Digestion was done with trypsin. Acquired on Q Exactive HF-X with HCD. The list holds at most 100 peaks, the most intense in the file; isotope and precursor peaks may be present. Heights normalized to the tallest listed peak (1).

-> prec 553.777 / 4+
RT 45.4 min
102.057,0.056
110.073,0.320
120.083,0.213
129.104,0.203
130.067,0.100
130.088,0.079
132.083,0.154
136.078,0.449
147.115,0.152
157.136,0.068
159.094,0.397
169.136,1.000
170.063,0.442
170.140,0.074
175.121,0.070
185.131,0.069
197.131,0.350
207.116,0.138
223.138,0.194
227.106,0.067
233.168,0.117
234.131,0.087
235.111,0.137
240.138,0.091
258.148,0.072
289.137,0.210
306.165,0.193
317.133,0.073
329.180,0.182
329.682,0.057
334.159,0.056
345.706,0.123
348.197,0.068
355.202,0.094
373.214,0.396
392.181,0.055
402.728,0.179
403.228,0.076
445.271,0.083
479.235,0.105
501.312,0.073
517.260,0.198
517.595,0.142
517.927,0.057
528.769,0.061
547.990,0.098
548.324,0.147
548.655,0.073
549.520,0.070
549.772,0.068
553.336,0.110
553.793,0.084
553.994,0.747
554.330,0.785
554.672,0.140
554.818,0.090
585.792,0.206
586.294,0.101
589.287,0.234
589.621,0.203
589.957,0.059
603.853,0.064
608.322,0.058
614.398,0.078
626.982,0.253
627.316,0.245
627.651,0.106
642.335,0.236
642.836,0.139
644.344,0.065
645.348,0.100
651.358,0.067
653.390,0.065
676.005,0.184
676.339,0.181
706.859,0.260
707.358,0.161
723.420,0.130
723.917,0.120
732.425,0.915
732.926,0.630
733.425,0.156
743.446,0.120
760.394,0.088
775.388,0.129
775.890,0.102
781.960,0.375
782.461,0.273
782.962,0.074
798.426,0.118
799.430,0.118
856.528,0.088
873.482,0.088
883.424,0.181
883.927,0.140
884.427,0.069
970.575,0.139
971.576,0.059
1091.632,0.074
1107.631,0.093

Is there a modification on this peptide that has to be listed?
No, nothing to report.

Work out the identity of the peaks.
y1 (175.121), y3 (445.271), y3^2 (223.138), y5^2 (329.180), y8^2 (479.235), y9^2 (528.769), y10^2 (585.792), y11^2 (642.335), y12^2 (706.859), y13^2 (775.388), y13^3 (517.260), y15^2 (883.424), y15^3 (589.287), y16^3 (626.982), y17^3 (676.005), b2 (334.159), a2 (306.165), precursor-NH3^4 (549.520), internal-FLS (348.197), E immonium (102.057), H immonium (110.073), F immonium (120.083), W immonium (159.094), y5^2+i (329.682), y13^3+i (517.595), y13^3+2i (517.927), precursor-NH3^4+i (549.772), y10^2+i (586.294), y15^3+i (589.621), y15^3+2i (589.957), y16^3+i (627.316), y16^3+2i (627.651), y11^2+i (642.836), y17^3+i (676.339), y12^2+i (707.358), y13^2+i (775.890), y15^2+i (883.927), y15^2+2i (884.427)

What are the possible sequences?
{"WFLSEHEINVNGEPDNRR": "99%"}

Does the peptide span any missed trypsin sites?
Uncut after R17; total 1.